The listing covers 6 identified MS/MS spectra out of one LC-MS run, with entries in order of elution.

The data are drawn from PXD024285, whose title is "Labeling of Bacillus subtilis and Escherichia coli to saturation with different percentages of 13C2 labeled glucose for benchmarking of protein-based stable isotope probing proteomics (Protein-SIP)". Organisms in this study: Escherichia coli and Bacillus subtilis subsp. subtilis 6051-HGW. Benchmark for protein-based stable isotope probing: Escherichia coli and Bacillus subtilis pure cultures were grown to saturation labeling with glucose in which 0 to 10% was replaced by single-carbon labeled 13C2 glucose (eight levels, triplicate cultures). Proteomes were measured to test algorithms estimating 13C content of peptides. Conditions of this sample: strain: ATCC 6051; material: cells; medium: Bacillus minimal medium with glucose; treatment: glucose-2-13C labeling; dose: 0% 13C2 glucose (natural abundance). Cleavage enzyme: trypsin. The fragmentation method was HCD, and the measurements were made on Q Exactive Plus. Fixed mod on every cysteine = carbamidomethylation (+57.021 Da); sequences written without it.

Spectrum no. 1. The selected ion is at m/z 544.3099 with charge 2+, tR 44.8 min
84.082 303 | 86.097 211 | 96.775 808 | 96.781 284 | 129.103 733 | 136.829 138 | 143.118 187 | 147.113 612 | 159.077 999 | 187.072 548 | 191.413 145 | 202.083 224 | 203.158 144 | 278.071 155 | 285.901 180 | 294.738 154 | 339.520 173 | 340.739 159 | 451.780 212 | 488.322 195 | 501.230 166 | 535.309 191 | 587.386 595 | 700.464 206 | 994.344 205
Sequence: DASNLVNKVK - firm, 99%
Elemental formula: C46H82N14O16 | Calculated monoisotopic mass: 1086.6033 Da | Share of listed intensity explained: 63% | Backbone bonds with an ion: 5 of 9 | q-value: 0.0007 | Protein match: Alkyl hydroperoxide reductase C (ahpC, P80239)
Peak annotations: [(84.08, "immonium K-NH3"), (86.10, "immonium L/I"), (129.10, "y1-H2O"), (147.11, "y1"), (159.08, "a2"), (187.07, "b2"), (202.08, "internal SN"), (488.32, "y4"), (501.23, "b5"), (535.31, "parent-H2O++"), (587.39, "y5"), (700.46, "y6")]

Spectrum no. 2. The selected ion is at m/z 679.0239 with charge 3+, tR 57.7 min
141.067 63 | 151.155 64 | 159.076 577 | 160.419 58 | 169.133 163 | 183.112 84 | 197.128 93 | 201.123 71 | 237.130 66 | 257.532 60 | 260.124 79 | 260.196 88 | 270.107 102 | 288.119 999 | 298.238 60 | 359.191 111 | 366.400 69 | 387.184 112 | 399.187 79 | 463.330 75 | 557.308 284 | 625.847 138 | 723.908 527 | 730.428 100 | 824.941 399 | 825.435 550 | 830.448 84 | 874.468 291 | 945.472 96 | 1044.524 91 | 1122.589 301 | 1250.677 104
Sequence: TGEVSDPVKTQYGYHIIK - good, 90%
Elemental formula: C92H143N23O29 | Calculated monoisotopic mass: 2034.0422 Da | Share of listed intensity explained: 72% | Backbone bonds with an ion: 8 of 17 | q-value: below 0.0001 | Protein match: Foldase protein PrsA (prsA, P24327)
Peak annotations: [(141.07, "b2-H2O"), (159.08, "b2"), (169.13, "internal PV-CO"), (197.13, "internal PV"), (260.12, "a3"), (260.20, "y2"), (270.11, "b3-H2O"), (288.12, "b3"), (359.19, "a4"), (387.18, "b4"), (399.19, "internal VSDP"), (625.85, "y10++"), (723.91, "y12++"), (730.43, "y6"), (824.94, "y14++"), (874.47, "y15++"), (1122.59, "y9"), (1250.68, "y10")]

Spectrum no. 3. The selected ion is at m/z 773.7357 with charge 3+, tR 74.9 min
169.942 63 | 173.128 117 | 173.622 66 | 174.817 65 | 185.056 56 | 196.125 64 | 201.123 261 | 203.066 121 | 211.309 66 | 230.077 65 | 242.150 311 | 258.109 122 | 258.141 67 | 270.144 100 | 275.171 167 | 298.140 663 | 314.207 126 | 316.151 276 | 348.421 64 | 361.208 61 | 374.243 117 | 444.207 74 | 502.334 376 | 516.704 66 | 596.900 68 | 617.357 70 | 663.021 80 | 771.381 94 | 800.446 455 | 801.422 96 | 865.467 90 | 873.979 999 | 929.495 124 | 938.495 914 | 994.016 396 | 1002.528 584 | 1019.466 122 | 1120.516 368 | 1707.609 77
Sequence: DSLQEFSNANRLDLVDKVQK - good, 90%
Elemental formula: C99H163N29O35 | Calculated monoisotopic mass: 2318.1866 Da | Share of listed intensity explained: 79% | Backbone bonds with an ion: 9 of 19 | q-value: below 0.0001 | Protein match: Uncharacterized protein YqeY (yqeY, P54464)
Peak annotations: [(173.13, "internal SL-CO"), (185.06, "b2-H2O"), (201.12, "internal SL"), (203.07, "b2"), (242.15, "internal LQ"), (258.11, "internal QE"), (258.14, "y2-NH3"), (275.17, "y2"), (298.14, "b3-H2O"), (316.15, "b3"), (374.24, "y3"), (444.21, "b4"), (502.33, "y4"), (617.36, "y5"), (800.45, "y14++"), (865.47, "y15-NH3++"), (873.98, "y15++"), (929.50, "y16-H2O++"), (938.50, "y16++"), (994.02, "y17-NH3++"), (1002.53, "y17++")]

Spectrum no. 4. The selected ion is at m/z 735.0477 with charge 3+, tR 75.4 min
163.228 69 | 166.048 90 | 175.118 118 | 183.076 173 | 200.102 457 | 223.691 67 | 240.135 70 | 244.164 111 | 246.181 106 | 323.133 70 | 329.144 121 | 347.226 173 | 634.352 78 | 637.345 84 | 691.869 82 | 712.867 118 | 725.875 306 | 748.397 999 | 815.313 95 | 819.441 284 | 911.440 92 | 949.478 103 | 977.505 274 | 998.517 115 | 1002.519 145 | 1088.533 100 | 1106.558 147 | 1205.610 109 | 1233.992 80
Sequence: AQEELAEKVVEGTAGGGMVTVK - good, 90%
Elemental formula: C93H159N25O34S | Calculated monoisotopic mass: 2202.1202 Da | Share of listed intensity explained: 68% | Backbone bonds with an ion: 10 of 21 | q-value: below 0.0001 | Protein match: Nucleoid-associated protein YaaK (yaaK, P24281)
Peak annotations: [(183.08, "b2-NH3"), (200.10, "b2"), (246.18, "y2"), (329.14, "b3"), (347.23, "y3"), (634.35, "y6"), (748.40, "y8"), (819.44, "y9"), (977.51, "y11"), (998.52, "b9"), (1002.52, "y20++"), (1088.53, "y12-H2O"), (1106.56, "y12"), (1205.61, "y13")]

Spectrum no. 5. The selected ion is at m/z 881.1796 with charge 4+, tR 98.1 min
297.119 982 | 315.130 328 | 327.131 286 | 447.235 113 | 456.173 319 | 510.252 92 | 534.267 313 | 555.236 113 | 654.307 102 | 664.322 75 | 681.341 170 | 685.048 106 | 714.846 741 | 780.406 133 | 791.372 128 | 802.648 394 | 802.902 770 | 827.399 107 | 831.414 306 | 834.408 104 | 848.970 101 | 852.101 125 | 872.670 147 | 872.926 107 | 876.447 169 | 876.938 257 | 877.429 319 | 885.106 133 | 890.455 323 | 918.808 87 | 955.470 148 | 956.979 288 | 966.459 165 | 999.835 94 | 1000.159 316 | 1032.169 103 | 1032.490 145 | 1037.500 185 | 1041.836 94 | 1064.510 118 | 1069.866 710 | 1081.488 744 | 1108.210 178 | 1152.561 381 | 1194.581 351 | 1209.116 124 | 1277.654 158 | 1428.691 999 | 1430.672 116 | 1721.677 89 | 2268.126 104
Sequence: EANPNDEVVHIDLYKENIPHIDADVFSGWGK - firm, 99%
Elemental formula: C158H233N41O51 | Calculated monoisotopic mass: 3520.6899 Da | Share of listed intensity explained: 74% | Backbone bonds with an ion: 15 of 30 | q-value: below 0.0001 | Protein match: FMN-dependent NADH:quinone oxidoreductase 2 (azoR2, O32224)
Peak annotations: [(297.12, "b3-H2O"), (315.13, "b3"), (327.13, "internal PND"), (447.24, "y4"), (456.17, "internal PNDE"), (534.27, "y5"), (654.31, "internal PNDEVV"), (664.32, "y6-NH3"), (681.34, "y6"), (714.85, "y13++"), (780.41, "y7"), (802.65, "y28++++"), (802.90, "y28++++ isotope"), (852.10, "y22+++"), (876.94, "parent-NH3++++"), (877.43, "y8-H2O"), (885.11, "y23+++"), (956.98, "y17++"), (966.46, "y9"), (1037.50, "y27+++"), (1069.87, "y28+++"), (1081.49, "y10"), (1152.56, "y20++"), (1194.58, "y11"), (1209.12, "y21++"), (1277.65, "y22++"), (1428.69, "y13")]

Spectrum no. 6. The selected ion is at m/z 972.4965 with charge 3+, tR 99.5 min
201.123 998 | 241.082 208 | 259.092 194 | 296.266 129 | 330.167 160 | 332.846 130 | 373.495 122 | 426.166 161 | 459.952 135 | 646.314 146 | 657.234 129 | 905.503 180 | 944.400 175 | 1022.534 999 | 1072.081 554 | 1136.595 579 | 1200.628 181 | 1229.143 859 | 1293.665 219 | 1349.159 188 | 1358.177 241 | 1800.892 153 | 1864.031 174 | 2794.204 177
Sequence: SLEEGQEVSFEIVEGNRGPQASNVVKL - good, 90%
Elemental formula: C125H203N35O45 | Calculated monoisotopic mass: 2914.4672 Da | Share of listed intensity explained: 75% | Backbone bonds with an ion: 8 of 26 | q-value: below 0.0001 | Protein match: Cold shock protein CspD (cspD, P51777)
Peak annotations: [(201.12, "b2"), (241.08, "internal EE-H2O"), (259.09, "internal EE"), (330.17, "b3"), (905.50, "y17++"), (1022.53, "y19++"), (1072.08, "y20++"), (1136.60, "y21++"), (1200.63, "y22++"), (1229.14, "y23++"), (1293.67, "y24++"), (1358.18, "y25++")]